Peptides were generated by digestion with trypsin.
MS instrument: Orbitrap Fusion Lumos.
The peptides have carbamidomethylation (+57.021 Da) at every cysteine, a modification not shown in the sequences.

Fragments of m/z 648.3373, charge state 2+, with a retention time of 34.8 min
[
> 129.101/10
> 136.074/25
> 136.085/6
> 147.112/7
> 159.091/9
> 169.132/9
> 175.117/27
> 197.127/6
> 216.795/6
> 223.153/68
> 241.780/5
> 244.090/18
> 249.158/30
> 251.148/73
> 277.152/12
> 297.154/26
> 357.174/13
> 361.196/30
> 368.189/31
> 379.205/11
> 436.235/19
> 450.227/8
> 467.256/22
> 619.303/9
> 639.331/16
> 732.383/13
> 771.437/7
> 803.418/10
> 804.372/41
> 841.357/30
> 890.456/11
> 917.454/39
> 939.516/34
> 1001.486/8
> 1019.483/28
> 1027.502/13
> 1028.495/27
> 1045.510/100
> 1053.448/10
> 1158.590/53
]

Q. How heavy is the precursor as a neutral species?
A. The value is 1294.660 Da, the product of (m/z − 1.00728) and 2.

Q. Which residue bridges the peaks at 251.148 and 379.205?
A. gap=128.057; residue=glutamine (Q); residue mass=128.059

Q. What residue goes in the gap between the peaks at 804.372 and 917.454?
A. The separation is 113.082, consistent with leucine or isoleucine (L/I) at residue mass 113.084.

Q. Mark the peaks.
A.
- y9, 1045.510
- b2, 251.148
- a2, 223.153
- y10, 1158.590
- y7, 804.372
- y8, 917.454
- b3-H2O, 361.196
- y1, 175.117
- y9-NH3, 1028.495
- prec-H2O++, 639.331
- y9-H2O, 1027.502
- b3, 379.205
- y8-H2O++, 450.227

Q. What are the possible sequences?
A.
* HLQISQEIGDR	99%

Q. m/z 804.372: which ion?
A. m/z 804.372, ion y7, the last 7 residues (SQEIGDR), charge 1+.

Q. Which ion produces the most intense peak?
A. That peak, m/z 1045.510, is y9: the last 9 residues (QISQEIGDR), charge 1+.